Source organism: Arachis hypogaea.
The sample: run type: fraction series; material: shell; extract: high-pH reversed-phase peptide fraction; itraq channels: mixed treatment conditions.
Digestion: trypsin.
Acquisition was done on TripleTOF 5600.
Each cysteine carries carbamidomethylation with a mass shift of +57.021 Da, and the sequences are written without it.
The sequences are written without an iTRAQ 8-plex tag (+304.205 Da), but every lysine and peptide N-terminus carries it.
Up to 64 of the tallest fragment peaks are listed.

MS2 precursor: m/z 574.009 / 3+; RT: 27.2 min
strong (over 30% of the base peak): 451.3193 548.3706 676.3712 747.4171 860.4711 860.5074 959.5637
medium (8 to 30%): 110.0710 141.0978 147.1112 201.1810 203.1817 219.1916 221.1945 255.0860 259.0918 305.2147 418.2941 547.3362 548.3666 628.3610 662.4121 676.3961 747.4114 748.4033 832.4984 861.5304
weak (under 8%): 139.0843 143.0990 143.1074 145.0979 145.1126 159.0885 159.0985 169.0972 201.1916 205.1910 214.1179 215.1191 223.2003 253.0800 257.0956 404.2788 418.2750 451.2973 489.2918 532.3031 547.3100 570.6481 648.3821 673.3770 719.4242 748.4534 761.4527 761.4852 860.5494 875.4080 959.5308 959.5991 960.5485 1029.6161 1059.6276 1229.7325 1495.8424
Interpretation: LEEALVVNPK, 0.99
Elemental formula: C64[13C]14H134N18[15N]2O22; Intensity explained: 54%; Cleavages seen: 9 of 9; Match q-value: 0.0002; Observed mass: 1719.005 Da; Order taken from the database: none
Explained peaks: int VN = 214.1179, int EE = 259.0918, intact tag = 305.2147, b1 = 418.2941, y1 = 451.3193, b2 = 547.3362, y2 = 548.3706, a3 = 648.3821, y3 = 662.4121, b3 = 676.3712, a4 = 719.4242, b4 = 747.4171, y4 = 761.4852, a5 = 832.4984, b5 = 860.5074, y5 = 860.5494, b6 = 959.5637